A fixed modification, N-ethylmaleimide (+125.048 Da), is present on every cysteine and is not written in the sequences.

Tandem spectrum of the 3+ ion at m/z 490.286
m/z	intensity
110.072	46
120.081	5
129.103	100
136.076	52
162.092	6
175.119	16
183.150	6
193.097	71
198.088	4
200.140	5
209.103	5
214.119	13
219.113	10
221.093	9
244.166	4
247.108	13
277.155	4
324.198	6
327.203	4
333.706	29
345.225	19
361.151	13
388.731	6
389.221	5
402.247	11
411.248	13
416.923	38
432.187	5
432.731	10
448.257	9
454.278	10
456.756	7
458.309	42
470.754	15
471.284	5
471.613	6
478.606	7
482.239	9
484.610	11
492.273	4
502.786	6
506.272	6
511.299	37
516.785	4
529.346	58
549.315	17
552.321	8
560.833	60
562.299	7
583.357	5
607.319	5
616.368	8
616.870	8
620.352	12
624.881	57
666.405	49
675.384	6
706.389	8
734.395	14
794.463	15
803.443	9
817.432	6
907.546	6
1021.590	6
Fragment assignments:
- 175.119: y1
- 345.225: y3
- 458.309: y4
- 529.346: y5
- 666.405: y6
- 333.706: y6++
- 794.463: y7
- 907.546: y8
- 454.278: y8++
- 1021.590: y9
- 511.299: y9++
- 560.833: y10++
- 624.881: y11++
- 416.923: y11+++
- 221.093: b2
- 448.257: b4
- 562.299: b5
- 675.384: b6
- 803.443: b7
- 470.754: b8++
- 506.272: b9++
- 389.221: y7-NH3++
- 502.786: y9-NH3++
- 552.321: y10-NH3++
- 616.368: y11-NH3++
- 193.097: a2
- 484.610: precursor-NH3+++
- 209.103: int(HA)
- 214.119: int(VN)
- 327.203: int(VNL)
- 110.072: immonium H
- 136.076: immonium Y
- 616.870: y11-NH3++ M+1
Proposed peptide: GYKVNLQHALGLR [near certain]
Calculated mass: 1467.8310 Da | Bonds covered: 10 of 12 | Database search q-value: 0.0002 | Precursor neutral mass: 1467.836 Da | Residues whose order the peaks leave open: G1-Y2, G11-L12

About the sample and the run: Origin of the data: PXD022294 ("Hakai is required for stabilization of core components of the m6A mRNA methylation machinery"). The specimen is from Drosophila melanogaster. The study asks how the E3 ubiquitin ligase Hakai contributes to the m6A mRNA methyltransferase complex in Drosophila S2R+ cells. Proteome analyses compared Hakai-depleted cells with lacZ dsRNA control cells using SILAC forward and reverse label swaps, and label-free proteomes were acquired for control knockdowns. The sample: strain: S2R+; material: cells; silac mix: Hakai knockdown (heavy) vs lacZ control knockdown (light), forward. Enzyme used for proteolysis: trypsin. Fragment spectra were generated by HCD and measured on Q Exactive Plus.